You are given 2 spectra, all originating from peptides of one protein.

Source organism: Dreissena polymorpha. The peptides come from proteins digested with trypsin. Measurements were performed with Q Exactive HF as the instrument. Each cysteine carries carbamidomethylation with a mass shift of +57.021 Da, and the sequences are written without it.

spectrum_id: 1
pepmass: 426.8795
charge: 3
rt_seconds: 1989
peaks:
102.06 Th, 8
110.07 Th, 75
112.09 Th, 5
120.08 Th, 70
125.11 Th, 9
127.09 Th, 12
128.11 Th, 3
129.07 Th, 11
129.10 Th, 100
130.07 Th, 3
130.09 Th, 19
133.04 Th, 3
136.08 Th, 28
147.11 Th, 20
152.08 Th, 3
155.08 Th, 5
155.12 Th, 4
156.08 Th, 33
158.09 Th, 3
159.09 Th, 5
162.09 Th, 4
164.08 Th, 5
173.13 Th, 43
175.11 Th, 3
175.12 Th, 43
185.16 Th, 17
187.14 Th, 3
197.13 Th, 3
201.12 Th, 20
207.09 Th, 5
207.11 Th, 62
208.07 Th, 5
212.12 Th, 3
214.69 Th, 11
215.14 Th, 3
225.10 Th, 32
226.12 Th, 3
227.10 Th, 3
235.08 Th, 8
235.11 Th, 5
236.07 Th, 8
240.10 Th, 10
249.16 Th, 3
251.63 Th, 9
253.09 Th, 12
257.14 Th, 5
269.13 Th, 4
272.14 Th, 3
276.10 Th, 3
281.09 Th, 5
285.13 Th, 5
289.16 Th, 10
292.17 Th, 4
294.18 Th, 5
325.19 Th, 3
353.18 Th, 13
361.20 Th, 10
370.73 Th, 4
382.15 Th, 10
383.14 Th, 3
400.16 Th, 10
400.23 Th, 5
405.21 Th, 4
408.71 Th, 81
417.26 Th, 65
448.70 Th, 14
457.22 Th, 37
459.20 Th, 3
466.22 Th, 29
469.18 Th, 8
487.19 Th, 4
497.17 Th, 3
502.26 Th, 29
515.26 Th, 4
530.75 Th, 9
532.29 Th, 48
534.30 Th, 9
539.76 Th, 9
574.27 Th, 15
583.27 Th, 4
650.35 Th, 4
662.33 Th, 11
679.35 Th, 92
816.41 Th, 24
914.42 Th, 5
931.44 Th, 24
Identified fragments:
  679.35 y5
  408.71 y6^2
  110.07 imm(H)
  120.08 imm(F)
  417.26 y3
  207.11 internal-SF-28
  532.29 y4
  173.13 a2
  175.12 y1
  457.22 y7-18^2
  225.10 internal-N[Deamidated]H-28
  466.22 y7^2
  816.41 y6
  931.44 y7
  201.12 b2
  574.27 y9-18^2
  253.09 internal-N[Deamidated]H
  662.33 y5-17
  400.16 internal-FN[Deamidated]H
  289.16 y2
  539.76 y8^2
  530.75 y8-18^2
  257.14 internal-HF-28
  400.23 y3-17
  235.11 internal-SF
  914.42 y7-17
  285.13 internal-HF
  112.09 imm(R-17)
  487.19 internal-SFN[Deamidated]H
  515.26 y4-17
  583.27 y9^2
  158.09 y1-17
  272.14 y2-17
Peptide matches:
1. LSFN[Deamidated]HFDKNR - 99%

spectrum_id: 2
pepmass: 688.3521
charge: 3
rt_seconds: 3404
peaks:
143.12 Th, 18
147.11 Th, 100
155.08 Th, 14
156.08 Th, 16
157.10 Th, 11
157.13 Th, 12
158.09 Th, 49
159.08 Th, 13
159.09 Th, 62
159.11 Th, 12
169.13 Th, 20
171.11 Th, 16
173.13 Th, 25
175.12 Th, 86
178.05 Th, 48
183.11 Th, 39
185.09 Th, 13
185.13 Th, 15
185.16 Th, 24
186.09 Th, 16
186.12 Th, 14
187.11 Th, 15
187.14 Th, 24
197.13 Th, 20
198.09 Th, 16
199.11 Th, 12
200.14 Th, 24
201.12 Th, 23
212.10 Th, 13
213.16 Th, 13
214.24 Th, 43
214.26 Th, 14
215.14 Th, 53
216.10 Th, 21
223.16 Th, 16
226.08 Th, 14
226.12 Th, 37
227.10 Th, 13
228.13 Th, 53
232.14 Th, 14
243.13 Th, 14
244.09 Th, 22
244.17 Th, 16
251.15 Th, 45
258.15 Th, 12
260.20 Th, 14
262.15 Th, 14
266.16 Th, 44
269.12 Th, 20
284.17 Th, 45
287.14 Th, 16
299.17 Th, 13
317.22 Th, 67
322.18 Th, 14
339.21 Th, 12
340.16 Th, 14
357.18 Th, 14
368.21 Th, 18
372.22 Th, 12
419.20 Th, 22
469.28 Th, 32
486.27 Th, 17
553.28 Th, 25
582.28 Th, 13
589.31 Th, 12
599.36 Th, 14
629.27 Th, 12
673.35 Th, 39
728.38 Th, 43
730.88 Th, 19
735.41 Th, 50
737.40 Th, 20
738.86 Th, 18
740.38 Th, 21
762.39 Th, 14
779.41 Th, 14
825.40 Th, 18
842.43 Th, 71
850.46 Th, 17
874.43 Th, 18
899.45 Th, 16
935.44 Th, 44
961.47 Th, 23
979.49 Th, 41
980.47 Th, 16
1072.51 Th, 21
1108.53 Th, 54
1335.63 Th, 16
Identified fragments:
  147.11 y1
  842.43 b8
  317.22 y3
  1108.53 y9
  735.41 y6
  728.38 b7
  979.49 y8
  183.11 b2-17
  200.14 b2
  961.47 y8-18
  419.20 internal-DFR
  269.12 internal-GTQ-18
  825.40 b8-17
  368.21 y6^2
  486.27 b5
  1335.63 y11
  287.14 internal-GTQ
  357.18 internal-IEN
  599.36 b6
  260.20 y2
  159.11 y3^2
Peptide matches:
1. KAGTQIENIEEDFRN[Deamidated]GLK - 95%

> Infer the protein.
F-actin cross-linking protein (DPMN_090261, A0A9D4KXE1).

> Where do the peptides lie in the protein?
KAGTQIENIEEDFRNGLK (46-63), LSFNHFDKNR (751-760).

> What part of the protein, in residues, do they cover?
The protein has 927 residues and they cover 28 of them (3%).